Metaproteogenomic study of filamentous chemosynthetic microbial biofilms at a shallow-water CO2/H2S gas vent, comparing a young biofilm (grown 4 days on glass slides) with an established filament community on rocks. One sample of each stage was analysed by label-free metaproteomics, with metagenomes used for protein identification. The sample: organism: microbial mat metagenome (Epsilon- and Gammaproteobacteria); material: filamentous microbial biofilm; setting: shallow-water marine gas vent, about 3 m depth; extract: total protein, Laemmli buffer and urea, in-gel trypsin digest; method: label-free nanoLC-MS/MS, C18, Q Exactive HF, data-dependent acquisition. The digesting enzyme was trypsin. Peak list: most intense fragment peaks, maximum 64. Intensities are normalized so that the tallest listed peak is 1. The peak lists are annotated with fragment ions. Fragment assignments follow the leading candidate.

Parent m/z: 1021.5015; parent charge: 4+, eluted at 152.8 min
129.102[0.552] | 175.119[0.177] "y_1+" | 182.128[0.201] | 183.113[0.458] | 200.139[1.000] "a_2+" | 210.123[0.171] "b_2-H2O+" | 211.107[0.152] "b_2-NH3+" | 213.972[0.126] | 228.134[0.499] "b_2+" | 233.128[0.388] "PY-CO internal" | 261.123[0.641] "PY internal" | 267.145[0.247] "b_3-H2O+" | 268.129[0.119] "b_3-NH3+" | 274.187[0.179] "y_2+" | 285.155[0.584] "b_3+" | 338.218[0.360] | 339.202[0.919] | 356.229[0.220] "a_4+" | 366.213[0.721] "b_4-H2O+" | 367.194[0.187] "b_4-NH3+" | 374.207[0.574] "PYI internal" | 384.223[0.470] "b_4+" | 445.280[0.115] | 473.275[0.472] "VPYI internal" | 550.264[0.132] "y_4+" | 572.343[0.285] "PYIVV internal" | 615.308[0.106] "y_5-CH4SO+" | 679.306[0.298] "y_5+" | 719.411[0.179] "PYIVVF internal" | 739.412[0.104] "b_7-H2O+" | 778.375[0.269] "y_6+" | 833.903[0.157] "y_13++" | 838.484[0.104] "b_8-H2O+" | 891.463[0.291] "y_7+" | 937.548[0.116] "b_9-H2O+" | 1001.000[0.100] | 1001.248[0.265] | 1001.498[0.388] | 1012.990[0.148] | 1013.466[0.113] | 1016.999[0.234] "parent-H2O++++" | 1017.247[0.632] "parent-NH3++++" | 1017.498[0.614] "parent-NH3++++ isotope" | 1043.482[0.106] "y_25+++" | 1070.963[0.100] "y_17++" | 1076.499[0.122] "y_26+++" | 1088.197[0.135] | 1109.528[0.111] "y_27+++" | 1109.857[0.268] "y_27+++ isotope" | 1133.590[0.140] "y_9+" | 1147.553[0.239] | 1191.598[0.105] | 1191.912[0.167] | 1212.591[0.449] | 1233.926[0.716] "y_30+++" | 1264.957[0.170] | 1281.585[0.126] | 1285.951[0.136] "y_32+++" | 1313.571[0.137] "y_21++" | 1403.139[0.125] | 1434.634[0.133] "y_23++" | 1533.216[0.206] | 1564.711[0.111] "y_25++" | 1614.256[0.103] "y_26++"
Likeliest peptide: QVGVPYIVVFLNKEDQLDDEDKEEM(ox)LELVEM(ox)EVR, secure
Precursor mass error: +0.4 ppm
Intensity explained: 70%
Cleavages seen: 17 of 33